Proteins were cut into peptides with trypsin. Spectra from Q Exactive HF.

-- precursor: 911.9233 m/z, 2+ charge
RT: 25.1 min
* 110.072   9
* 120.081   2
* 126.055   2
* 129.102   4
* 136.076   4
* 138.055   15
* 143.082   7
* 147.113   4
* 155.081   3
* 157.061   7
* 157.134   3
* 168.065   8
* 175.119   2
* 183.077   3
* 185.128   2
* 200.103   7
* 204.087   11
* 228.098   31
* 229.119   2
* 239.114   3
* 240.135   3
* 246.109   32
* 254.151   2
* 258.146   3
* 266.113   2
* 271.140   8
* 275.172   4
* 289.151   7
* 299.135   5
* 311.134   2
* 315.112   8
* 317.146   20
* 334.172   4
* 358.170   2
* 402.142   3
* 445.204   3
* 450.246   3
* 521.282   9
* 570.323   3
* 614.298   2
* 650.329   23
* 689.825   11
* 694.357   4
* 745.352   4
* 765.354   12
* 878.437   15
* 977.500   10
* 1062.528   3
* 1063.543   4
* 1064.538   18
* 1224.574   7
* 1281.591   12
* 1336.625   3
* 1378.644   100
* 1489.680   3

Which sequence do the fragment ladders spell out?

Precursor: m/z 911.9233; charge: 2+; neutral mass: 1821.832 Da.

We read the y series from the C-terminus, starting from water plus a proton (19.018):
y1 175.119: +156.101 = R
y3 450.246: +275.127 = a gap (could be F + Q, or K + M(+15.99), in either order)
y4 521.282: +71.036 = A
y5 650.329: +129.047 = E
y6 765.354: +115.025 = D
y7 878.437: +113.083 = L/I
y8 977.500: +99.063 = V
y9 1064.538: +87.038 = S
y10 1224.574: +160.036 = C(+57.02)
y11 1281.591: +57.017 = G
y12 1378.644: +97.053 = P
From the last y ion to the intact peptide (MH+): 444.20 = unidentified residues

We read the b series from the N-terminus, starting from a proton (1.007):
b? 246.109: +245.102 = a gap (could be M + N, in either order)
b? 317.146: +71.037 = A
b? 445.204: +128.058 = Q

That gives <245.102>AQPGC[Carbamidomethyl]SVLDEA<275.127>R; these steps do not settle the rest. Mass does not tell L from I, so L stands for either.

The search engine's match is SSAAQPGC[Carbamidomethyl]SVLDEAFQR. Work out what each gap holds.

- SSA: calculated 245.101, observed 245.102
- FQ: calculated 275.127, observed 275.127
The peptide's calculated mass is 1821.832 Da.

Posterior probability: 0.99
Fragment assignments:
1378.644 → y12
246.109 → b3
228.098 → b3-H2O
650.329 → y5
317.146 → b4
1064.538 → y9
878.437 → y7
1281.591 → y11
765.354 → y6
689.825 → y12 2+
977.500 → y8
521.282 → y4
315.112 → int PGC[Carbamidomethyl]
271.140 → int AAQ
200.103 → int AQ
143.082 → int AA
289.151 → a4
1224.574 → y10
157.061 → b2-H2O
299.135 → b4-H2O
445.204 → b5
155.081 → int PG
450.246 → y3
1489.680 → y13-NH3
402.142 → int PGC[Carbamidomethyl]S
120.081 → imm(F)
614.298 → int PGC[Carbamidomethyl]SVL
358.170 → int SAAQ
175.119 → y1
229.119 → int LD